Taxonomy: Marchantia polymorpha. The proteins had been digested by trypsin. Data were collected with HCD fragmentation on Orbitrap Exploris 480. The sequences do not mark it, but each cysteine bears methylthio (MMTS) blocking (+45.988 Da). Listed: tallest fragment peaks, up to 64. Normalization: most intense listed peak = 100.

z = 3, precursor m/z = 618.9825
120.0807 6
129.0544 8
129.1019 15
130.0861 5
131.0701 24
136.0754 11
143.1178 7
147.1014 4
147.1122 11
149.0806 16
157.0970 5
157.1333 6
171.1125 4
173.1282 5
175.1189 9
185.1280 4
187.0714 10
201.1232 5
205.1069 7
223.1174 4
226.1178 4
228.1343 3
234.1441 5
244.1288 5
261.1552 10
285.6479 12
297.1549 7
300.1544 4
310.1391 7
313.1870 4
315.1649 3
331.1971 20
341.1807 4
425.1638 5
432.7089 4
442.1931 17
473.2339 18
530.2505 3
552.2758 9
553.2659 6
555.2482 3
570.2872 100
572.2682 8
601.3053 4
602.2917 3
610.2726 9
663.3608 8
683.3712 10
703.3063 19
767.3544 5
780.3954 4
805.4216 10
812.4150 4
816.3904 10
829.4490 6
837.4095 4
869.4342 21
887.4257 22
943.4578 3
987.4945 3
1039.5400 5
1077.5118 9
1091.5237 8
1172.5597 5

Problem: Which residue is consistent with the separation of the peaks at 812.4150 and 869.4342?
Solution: That is a gap of 57.0192, so it matches glycine (G) (residue mass 57.0215).

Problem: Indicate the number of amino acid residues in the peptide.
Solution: It contains 17 residues.

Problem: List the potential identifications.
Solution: DKAEQMIAVGELPPDNK (90%)

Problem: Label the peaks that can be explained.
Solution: y5 570.2872 | b8 887.4257 | y8 869.4342 | b6 703.3063 | y4 473.2339 | b3-H2O 2+ 149.0806 | y1-H2O 129.1019 | y5 2+ 285.6479 | y1 147.1122 | int(GE) 187.0714 | b7 816.3904 | y2 261.1552 | y6 683.3712 | y5-H2O 552.2758 | b5 572.2682 | int(AV-CO) 143.1178 | int(PPD) 310.1391 | b3-H2O 297.1549 | int(IA-CO) 157.1333 | y5-NH3 553.2659 | b2 244.1288 | y1-NH3 130.0861 | b11 1172.5597 | y10 1039.5400 | int(VG) 157.0970 | int(AV) 171.1125 | b2-H2O 226.1178 | int(IA) 185.1280 | y7 812.4150 | int(GEL) 300.1544 | int(AVG) 228.1343 | b3 315.1649

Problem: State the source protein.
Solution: Uncharacterized protein (AXG93_531s1140, A0A176VQR3), residues 223 to 239.